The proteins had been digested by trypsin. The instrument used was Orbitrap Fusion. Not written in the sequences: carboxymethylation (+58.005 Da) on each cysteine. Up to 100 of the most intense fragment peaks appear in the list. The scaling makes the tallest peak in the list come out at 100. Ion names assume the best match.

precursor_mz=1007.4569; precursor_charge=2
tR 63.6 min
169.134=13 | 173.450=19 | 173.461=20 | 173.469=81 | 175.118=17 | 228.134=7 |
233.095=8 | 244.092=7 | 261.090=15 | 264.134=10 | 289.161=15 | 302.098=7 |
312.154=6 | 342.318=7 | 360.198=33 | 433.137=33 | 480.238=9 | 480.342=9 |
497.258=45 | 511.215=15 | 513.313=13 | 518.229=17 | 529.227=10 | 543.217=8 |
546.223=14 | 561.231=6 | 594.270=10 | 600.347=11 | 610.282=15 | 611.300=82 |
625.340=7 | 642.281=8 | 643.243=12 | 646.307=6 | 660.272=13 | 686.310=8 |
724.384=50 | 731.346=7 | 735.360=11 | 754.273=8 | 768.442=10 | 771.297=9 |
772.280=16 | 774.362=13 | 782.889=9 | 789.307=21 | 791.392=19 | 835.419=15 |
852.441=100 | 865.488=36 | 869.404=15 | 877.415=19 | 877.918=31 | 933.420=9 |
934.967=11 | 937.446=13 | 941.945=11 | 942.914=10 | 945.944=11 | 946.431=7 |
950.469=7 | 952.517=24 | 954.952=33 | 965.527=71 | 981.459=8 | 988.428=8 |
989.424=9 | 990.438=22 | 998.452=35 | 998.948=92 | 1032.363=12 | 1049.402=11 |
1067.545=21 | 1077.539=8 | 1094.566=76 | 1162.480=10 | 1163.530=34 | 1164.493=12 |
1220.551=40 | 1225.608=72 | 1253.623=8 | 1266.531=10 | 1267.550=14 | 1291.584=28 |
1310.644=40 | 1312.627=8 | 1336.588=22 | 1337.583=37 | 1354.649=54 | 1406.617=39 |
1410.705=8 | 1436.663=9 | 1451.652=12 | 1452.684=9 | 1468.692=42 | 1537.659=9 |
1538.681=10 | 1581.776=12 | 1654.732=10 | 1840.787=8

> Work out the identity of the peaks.
175.118 y1 +R, 289.161 y2 +N, 360.198 y3 +A, 497.258 y4 +H, 611.300 y5 +N, 724.384 y6 +L, 852.441 y7 +Q, 965.527 y8 +I, 1094.566 y9 +E, 1225.608 y10 +M, 1354.649 y11 +E, 1468.692 y12 +N, 1581.776 y13 +L, 791.392 y13 2+, 877.415 y15 2+ +GD, 941.945 y16 2+ +E, 261.090 b2 +ME, 433.137 b4 +GD, 546.223 b5 +L, 789.307 b7 +NE, 1162.480 b10 +MEI, 1654.732 b14, 594.270 y5-NH3, 835.419 y7-NH3, 1077.539 y9-NH3, 933.420 y16-NH3 2+, 643.243 b6-NH3, 771.297 b7-H2O, 772.280 b7-NH3, 1032.363 b9-NH3, 233.095 a2, 518.229 a5, 998.452 precursor-H2O 2+, 998.948 precursor-NH3 2+, 228.134 int LN, 244.092 int NE, 302.098 int EGD, 877.918 y15 2+ isotope

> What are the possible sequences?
{"MEGDLNEMEIQLNHANR": 0.99}

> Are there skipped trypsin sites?
No, none.

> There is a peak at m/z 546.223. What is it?
The peak at m/z 546.223 is the ion b5, which here means the first 5 residues (MEGDL), charge 1+.